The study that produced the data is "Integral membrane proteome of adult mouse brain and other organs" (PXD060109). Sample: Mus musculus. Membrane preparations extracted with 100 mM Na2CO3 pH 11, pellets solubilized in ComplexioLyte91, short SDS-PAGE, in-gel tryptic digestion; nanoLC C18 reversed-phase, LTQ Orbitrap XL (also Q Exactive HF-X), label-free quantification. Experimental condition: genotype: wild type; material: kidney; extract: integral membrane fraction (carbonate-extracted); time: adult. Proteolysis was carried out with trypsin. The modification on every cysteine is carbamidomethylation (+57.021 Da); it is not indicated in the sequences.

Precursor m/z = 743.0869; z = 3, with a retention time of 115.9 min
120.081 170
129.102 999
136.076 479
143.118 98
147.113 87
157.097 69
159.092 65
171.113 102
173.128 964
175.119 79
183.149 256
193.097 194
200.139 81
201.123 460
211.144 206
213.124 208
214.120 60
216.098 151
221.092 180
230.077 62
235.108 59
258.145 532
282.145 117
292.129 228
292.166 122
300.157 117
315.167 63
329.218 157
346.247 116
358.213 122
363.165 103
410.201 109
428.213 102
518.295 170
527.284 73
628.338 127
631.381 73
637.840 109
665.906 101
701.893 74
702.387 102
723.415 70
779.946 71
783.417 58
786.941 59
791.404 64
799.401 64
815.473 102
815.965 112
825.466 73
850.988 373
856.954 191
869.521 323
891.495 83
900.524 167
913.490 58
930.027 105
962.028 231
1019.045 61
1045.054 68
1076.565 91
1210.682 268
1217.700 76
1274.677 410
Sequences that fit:
#1 (+27.99)-IASQVAALDLGYKPGVEAIRK [80%]
#2 something else [20%]
Neutral mass: 2226.239 Da
Assignments:
147.113: y1
869.521: y8
1217.700: y11
723.415: y13++
779.946: y14++
815.473: y15++
850.988: y16++
900.524: y17++
213.124: b2
300.157: b3
428.213: b4
527.284: b5
129.102: y1-H2O
200.139: y3-NH3++
282.145: b3-H2O
410.201: b4-H2O
315.167: int SQV
136.076: immonium Y